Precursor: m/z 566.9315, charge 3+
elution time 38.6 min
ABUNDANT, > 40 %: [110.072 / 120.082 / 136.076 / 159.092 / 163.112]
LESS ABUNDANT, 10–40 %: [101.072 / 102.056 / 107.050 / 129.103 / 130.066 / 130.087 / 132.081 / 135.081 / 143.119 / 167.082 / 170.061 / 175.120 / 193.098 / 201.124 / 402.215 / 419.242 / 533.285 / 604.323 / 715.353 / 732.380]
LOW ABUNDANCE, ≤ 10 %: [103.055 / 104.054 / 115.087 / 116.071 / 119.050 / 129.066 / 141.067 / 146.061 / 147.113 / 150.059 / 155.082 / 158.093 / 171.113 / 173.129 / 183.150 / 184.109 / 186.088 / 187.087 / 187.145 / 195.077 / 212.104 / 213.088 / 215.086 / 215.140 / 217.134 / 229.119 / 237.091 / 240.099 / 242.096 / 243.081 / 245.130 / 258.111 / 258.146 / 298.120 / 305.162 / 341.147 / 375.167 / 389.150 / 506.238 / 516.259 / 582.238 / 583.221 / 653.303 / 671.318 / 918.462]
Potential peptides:
* QMEQTYWQANPFR, 99%
Elemental formula: C76H107N21O22S; Theoretical neutral mass: 1697.7620 Da; Matched intensity: 51%; Bond coverage: 7 of 12; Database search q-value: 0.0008; Source protein: Cartilage oligomeric matrix protein (COMP, F6U3D3); Protein positions: 620-632; Species: Equus caballus
Labelled peaks: 101.072 a1; 102.056 imm(E); 104.054 imm(M); 120.082 imm(F); 136.076 imm(Y); 158.093 y1-17; 159.092 imm(W); 175.120 y1; 184.109 int(NP-28); 186.088 int(AN); 212.104 int(NP); 217.134 int(PF-28); 240.099 int(EQ-18); 242.096 b2-18; 243.081 b2-17; 245.130 int(PF); 258.111 int(EQ); 305.162 y2-17; 389.150 b3; 402.215 y3-17; 419.242 y3; 516.259 y4-17; 533.285 y4; 604.323 y5; 715.353 y6-17; 732.380 y6; 918.462 y7

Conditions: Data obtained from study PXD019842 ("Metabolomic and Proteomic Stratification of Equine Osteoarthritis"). Organism of origin: Equus caballus. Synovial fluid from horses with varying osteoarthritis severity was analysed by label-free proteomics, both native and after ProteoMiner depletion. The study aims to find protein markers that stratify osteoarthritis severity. The sample: material: synovial fluid; extract: native (no depletion). Digestion was done with trypsin. Mass spectrometer: Q Exactive.